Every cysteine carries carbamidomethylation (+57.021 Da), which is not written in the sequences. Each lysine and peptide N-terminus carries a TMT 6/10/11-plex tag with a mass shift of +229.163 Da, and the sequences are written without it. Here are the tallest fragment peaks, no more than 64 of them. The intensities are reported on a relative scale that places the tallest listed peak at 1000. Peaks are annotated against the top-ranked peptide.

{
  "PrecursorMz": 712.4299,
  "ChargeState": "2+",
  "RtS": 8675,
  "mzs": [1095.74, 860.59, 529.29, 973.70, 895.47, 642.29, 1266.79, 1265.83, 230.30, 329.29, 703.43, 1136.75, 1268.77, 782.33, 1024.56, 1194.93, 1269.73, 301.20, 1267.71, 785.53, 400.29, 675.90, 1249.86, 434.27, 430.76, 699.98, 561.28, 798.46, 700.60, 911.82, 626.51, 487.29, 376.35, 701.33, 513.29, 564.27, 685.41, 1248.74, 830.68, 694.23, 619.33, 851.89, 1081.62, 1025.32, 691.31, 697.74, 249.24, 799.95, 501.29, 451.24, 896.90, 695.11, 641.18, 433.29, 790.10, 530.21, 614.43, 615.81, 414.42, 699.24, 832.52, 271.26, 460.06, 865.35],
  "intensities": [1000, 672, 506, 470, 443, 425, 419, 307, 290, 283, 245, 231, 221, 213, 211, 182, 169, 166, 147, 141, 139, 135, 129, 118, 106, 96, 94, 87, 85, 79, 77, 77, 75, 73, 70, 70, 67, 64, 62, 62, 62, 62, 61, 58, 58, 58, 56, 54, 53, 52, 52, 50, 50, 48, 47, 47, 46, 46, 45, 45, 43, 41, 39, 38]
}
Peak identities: 451.24: y3, 564.27: y4, 782.33: y6, 895.47: y7, 1024.56: y8, 1095.74: y9, 329.29: b1, 400.29: b2, 529.29: b3, 642.29: b4, 860.59: b6, 973.70: b7, 1136.75: b8, 1249.86: b9, 271.26: y2-NH3, 433.29: y3-H2O, 434.27: y3-NH3, 301.20: a1, 501.29: a3, 614.43: a4, 685.41: a5, 832.52: a6, 703.43: precursor-H2O^2+, 530.21: b3 13C
Sequence: VAELAFIYLR
Probability correct: 99%
Not ruled out: none close
Molecular formula: C66[13C]4H111N14[15N]O16; Mass error: +1.0 ppm; Share of listed intensity explained: 59%; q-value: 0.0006; Source protein: DOCK family protein (PAPYR_8545, A0ABQ8UEL1); Organism: Paratrimastix pyriformis; Neutral mass: 1422.845 Da

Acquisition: Organism(s): Paratrimastix pyriformis. The sample was digested using trypsin. The instrument in this experiment was Orbitrap Fusion; ions were fragmented by CID. Expect fragment mass errors of up to 0.5 m/z.